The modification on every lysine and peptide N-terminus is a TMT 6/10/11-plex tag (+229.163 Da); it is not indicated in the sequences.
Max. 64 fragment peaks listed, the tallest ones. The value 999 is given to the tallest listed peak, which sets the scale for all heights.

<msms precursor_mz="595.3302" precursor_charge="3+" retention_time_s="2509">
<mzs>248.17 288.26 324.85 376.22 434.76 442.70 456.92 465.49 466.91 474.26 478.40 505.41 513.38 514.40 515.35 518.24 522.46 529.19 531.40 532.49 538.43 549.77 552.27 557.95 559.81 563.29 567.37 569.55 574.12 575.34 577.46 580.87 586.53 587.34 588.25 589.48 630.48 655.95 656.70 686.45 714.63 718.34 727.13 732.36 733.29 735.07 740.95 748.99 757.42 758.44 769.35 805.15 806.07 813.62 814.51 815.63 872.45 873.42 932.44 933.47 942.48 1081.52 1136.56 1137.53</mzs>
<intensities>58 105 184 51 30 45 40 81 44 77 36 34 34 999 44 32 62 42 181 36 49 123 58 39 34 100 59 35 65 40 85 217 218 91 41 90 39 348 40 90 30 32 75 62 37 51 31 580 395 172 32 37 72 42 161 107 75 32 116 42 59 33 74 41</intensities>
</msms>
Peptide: FRDTYDAVLWLR
Estimated confidence: firm, 99%
Formula: C81[13C]4H127N20[15N]O21
Calculated monoisotopic mass: 1782.9620 Da
Precursor error: +3.8 ppm
Intensity explained: 57%
Cleavages seen: 8 of 11
Protein: Structural maintenance of chromosomes protein 5 (SMC5, Q8IY18)
Position in protein: 460-471
Observed mass: 1782.969 Da
Explained peaks: 288.26 is y_2 +LR, 474.26 is y_3 +W, 587.34 is y_4 +L, 686.45 is y_5 +V, 757.42 is y_6 +A, 872.45 is y_7 +D, 518.24 is y_8^2 +Y, 1136.56 is y_9 +T, 324.85 is b_3^2 +FRD, 514.40 is b_6^2 +TYD, 549.77 is b_7^2 +A, 655.95 is b_9^2 +VL, 748.99 is b_10^2 +W, 732.36 is b_4-NH3, 1081.52 is b_7-NH3, 589.48 is precursor-H2O^3, 588.25 is y_4 isotope, 733.29 is b_4-NH3 isotope, 758.44 is y_6 isotope, 873.42 is y_7 isotope, 1137.53 is y_9 isotope

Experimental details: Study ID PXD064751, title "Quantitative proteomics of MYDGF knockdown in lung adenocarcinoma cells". This sample is of Homo sapiens origin. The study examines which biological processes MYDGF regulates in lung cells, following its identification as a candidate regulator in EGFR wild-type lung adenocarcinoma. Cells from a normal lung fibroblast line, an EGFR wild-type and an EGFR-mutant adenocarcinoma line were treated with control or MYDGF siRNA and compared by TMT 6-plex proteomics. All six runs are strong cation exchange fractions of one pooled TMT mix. The digestion used trypsin. Fragmentation: CID; instrument: Orbitrap Fusion Lumos. MS2 resolution: low (0.5 m/z tolerance).